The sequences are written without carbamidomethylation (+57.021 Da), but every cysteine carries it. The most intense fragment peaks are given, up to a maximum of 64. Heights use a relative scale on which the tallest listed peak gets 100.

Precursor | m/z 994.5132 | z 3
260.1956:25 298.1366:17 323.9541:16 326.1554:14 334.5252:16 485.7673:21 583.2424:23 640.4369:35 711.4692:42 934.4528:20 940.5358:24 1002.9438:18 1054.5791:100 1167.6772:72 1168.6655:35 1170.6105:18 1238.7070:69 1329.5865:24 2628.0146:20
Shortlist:
- GNNPAEANIN(+0.98)AFDVTTLAINNDAPIAVIK, probability 45%
- GNNPAEAN(+0.98)INAFDVTTLAINNDAPIAVIK, probability 35%
- none of these, probability 20%
Protein: Ankyrin (Fjoh_4067, A5FCJ6)
Taxon: Flavobacterium johnsoniae
Neutral mass: 2980.518 Da
Fragment assignments (top candidate):
| m/z | ion |
|---|---|
| 260.1956 | y_2 |
| 298.1366 | int. PAE |
| 583.2424 | b_6 |
| 640.4369 | y_6 |
| 711.4692 | y_7 |
| 940.5358 | y_9 |
| 1054.5791 | y_10 |
| 1167.6772 | y_11 |
| 1238.7070 | y_12 |
| 1329.5865 | b_13 |

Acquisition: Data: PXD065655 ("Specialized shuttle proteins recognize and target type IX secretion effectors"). Organism: Flavobacterium johnsoniae. Recorded for this sample: strain: CJ1827 (streptomycin-resistant derivative of ATCC 17061); material: cell lysate; medium: Casitone Yeast Extract (CYE); extract: anti-GFP co-immunoprecipitation after DSSO cross-linking. Proteolytic enzyme: trypsin. Acquisition was done on Q Exactive Plus. Multiply charged fragments may be listed at their singly charged m/z, since the data were charge-deconvoluted.